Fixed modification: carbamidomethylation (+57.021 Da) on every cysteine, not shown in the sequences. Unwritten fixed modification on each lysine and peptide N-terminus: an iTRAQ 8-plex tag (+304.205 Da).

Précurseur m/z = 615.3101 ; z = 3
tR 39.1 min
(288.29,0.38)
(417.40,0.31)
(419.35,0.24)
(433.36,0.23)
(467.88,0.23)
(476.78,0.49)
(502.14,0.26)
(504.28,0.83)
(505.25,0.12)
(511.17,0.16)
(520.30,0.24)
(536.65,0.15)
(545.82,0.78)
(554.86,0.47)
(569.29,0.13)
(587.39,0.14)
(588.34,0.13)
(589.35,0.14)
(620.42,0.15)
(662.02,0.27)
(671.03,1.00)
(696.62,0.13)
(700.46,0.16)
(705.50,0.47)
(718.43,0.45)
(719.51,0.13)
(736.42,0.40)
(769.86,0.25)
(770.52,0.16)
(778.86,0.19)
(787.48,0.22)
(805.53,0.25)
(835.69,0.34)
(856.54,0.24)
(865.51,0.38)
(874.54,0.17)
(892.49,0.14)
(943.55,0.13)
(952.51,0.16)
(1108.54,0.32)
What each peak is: {"288.29": "y2", "417.40": "y3", "504.28": "y4", "718.43": "y6", "805.53": "y7", "892.49": "y8", "1108.54": "y10", "554.86": "y10++", "419.35": "b1", "736.42": "b4", "865.51": "b5", "433.36": "b5++", "952.51": "b6", "620.42": "b9++", "671.03": "b10++", "778.86": "b12++", "835.69": "b13++", "587.39": "y5-H2O", "700.46": "y6-H2O", "787.48": "y7-H2O", "874.54": "y8-H2O", "589.35": "b3-H2O", "662.02": "b10-H2O++", "705.50": "b11-H2O++", "520.30": "b2 or b7++", "505.25": "y4 isotope", "719.51": "y6 isotope"}
Sequence: NTSEESSSLTSELR [high]
PTMs: only the fixed ones
Elemental formula: C67[13C]7H126N21[15N]O32
Calculated monoisotopic mass: 1842.9114 Da
Precursor mass error: -1.6 ppm
Cleavages seen: 11 of 13
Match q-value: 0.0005
Protein match: Bromodomain adjacent to zinc finger domain protein 2B (Baz2b, A0A0G2K175)
Residues: 430-443
Measured neutral mass: 1842.908 Da
Order not shown by the fragments: T2-E4

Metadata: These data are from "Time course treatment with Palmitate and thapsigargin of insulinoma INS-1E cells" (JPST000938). The sample is from Rattus rattus. Experimental condition: material: INS-1E insulinoma cells; strain: INS-1E. Proteolysis: trypsin. Fragmentation by CID; spectra measured on LTQ Orbitrap Velos. Fragment tolerance: 0.5 m/z.